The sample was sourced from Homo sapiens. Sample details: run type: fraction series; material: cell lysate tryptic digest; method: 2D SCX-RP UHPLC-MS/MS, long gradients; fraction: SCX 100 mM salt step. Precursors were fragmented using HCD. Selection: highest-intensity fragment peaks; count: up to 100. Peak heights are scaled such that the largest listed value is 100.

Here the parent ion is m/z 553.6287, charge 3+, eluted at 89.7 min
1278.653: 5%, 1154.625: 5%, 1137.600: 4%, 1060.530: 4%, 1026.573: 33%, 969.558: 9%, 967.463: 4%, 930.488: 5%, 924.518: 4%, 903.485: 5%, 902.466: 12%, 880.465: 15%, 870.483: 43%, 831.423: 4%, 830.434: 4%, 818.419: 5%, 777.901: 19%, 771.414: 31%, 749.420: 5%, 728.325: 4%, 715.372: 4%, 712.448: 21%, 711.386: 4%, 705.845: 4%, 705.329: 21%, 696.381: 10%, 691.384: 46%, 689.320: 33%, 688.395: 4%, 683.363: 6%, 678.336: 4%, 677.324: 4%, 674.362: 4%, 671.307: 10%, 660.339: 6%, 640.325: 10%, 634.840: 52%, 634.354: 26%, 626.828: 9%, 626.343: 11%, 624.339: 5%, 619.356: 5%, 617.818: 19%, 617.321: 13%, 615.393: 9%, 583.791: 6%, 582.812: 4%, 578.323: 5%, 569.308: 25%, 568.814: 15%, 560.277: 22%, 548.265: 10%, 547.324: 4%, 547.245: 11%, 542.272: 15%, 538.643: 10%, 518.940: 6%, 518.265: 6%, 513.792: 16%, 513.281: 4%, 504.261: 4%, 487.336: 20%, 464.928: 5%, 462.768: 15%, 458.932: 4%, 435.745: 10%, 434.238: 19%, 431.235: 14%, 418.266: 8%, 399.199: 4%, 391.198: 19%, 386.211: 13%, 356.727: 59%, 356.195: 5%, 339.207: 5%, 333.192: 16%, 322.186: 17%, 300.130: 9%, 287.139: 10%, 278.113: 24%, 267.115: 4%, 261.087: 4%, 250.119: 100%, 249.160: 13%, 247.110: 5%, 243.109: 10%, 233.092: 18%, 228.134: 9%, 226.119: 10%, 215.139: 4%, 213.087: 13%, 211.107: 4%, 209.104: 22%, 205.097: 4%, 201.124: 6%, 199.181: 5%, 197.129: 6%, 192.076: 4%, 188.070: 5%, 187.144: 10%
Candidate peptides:
#1 NYLNQGVVHSITWK (99%)
Mods: none
Calculated monoisotopic mass: 1657.8576 Da
Backbone bonds with an ion: 11 of 13
Taxon: Homo sapiens
Stretches of unproven order: N1-Y2, W13-K14
Explained peaks: {"187.144": "int IT-28", "197.129": "int IT-18", "201.124": "int SI", "215.139": "int IT", "228.134": "int LN", "243.109": "int NQ", "250.119": "a2", "261.087": "b2-17", "278.113": "b2", "300.130": "int NQG", "333.192": "y2", "356.195": "int LNQ", "386.211": "y6^2+", "391.198": "b3", "399.199": "int NQGV", "434.238": "y3", "435.745": "y7^2+", "504.261": "b9-18^2+", "513.792": "y9^2+", "547.324": "y4", "548.265": "b10-17^2+", "568.814": "y10-18^2+", "569.308": "y10-17^2+", "634.354": "y5", "634.840": "y11^2+", "691.384": "y12^2+", "771.414": "y6", "870.483": "y7", "969.558": "y8", "1026.573": "y9", "1137.600": "y10-17", "1154.625": "y10"}